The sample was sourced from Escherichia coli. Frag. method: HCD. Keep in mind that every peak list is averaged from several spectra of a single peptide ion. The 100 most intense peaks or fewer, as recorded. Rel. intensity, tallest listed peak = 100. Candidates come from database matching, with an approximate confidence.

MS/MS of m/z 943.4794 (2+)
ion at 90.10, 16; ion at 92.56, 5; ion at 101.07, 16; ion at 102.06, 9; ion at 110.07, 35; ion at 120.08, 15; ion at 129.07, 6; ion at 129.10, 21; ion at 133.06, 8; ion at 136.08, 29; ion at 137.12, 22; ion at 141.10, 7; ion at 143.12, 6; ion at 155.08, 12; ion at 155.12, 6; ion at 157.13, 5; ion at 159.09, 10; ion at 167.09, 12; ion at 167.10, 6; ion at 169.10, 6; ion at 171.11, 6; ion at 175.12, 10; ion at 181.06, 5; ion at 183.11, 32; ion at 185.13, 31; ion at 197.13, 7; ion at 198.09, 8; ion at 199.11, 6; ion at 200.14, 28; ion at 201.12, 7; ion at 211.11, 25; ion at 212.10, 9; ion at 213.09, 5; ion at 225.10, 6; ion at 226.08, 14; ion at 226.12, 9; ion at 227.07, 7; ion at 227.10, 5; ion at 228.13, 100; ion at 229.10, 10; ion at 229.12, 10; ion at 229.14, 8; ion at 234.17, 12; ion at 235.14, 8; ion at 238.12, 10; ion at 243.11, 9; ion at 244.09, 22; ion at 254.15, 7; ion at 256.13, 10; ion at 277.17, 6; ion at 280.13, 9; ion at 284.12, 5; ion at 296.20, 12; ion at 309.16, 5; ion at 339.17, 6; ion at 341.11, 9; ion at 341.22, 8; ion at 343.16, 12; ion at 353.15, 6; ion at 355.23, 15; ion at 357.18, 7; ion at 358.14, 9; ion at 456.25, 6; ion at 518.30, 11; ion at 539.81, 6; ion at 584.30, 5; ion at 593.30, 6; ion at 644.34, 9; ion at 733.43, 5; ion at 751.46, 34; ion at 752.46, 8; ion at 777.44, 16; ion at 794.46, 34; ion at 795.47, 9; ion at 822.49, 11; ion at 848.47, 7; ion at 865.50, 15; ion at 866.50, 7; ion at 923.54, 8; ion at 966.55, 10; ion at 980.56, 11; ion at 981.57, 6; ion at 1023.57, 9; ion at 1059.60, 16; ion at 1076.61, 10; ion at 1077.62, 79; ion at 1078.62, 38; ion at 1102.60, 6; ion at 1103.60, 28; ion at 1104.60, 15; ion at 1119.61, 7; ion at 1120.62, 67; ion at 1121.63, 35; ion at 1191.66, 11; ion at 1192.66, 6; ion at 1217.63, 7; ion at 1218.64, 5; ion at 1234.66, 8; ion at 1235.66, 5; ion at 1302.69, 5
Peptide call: LNIDQNPGT(carb)APK(carb)YGIR(carb)
Estimated confidence: 0.90
Runners-up: none found
Molecular formula: C80H128N26O27; Share of listed intensity explained: 16%; Bond coverage: 4 of 15; Species: Escherichia coli
Peak identities: 101.07 is immonium Q | 136.08 is immonium Y | 200.14 is a2 | 211.11 is b2-NH3 | 228.13 is b2 | 229.14 is b2 iso1 | 341.22 is b3 | 456.25 is b4 | 584.30 is b5